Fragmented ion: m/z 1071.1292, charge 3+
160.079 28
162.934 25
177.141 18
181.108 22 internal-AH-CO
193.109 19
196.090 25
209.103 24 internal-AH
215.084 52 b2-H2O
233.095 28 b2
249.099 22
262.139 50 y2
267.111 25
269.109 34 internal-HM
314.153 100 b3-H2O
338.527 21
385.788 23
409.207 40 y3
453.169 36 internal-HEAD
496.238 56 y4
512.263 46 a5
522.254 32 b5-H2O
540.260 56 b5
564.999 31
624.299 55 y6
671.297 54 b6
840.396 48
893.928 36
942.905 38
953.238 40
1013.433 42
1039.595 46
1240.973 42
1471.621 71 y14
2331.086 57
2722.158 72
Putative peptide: MTVAHMWFDNQIHEADTTEDQSGASFDK
How sure: very likely
Alternatives: none
Chemical formula: C137H199N37O49S2 | Mass error: -0.0 ppm | Bond coverage: 8 of 27 | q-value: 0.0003 | Measured neutral mass: 3210.366 Da | Order taken from the database: M1-T2, V3-H5, W7-E14, A15-S22, G23-A24, D27-K28

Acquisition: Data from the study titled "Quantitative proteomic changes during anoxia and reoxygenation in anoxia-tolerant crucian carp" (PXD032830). Conditions of this sample: organism: Carassius carassius. Protease: trypsin. The mass spectrometer used for acquisition was Q Exactive.